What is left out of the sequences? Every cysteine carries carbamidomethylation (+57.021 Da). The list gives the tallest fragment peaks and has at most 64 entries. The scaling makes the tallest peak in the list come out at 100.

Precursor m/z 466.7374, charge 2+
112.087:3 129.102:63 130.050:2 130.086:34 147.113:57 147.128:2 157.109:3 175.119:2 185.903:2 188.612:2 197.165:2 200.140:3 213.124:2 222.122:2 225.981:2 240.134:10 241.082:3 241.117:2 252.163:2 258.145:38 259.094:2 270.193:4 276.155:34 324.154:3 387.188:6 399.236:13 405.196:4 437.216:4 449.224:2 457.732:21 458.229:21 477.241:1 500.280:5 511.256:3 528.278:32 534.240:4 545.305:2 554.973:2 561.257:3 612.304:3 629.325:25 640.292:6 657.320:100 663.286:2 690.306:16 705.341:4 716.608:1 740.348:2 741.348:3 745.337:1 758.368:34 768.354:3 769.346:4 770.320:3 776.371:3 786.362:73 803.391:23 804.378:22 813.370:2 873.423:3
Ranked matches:
  RLEEEEK (confidence 98%)
PTMs: none | Calculated mass: 931.4611 Da | Precursor error: -0.9 ppm | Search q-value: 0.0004 | Neutral mass: 931.460 Da
Annotated peaks:
- Imm-R-NH3, 112.087
- y1-H2O, 129.102
- y1-NH3, 130.086
- y1, 147.113
- internal EE-H2O, 241.082
- y2-H2O, 258.145
- internal EE, 259.094
- b2, 270.193
- y2, 276.155
- y3-H2O, 387.188
- b3, 399.236
- y3, 405.196
- p-H2O++, 457.732
- p-NH3++, 458.229
- a4, 500.280
- b4-NH3, 511.256
- b4, 528.278
- y4, 534.240
- a5, 629.325
- b5-NH3, 640.292
- b5, 657.320
- y5, 663.286
- a6, 758.368
- b6-H2O, 768.354
- y6, 776.371
- b6, 786.362

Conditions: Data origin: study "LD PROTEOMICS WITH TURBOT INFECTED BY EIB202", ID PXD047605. Source organism: Scophthalmus maximus. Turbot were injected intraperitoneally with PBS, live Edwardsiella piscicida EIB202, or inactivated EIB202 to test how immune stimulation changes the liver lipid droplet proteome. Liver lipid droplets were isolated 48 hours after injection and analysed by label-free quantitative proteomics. Sample details: material: liver lipid droplets; time: 48 hours post-injection; treatment: PBS injection (control). Digested with trypsin. Mass spectrometer: Q Exactive HF. Fragmentation method: HCD.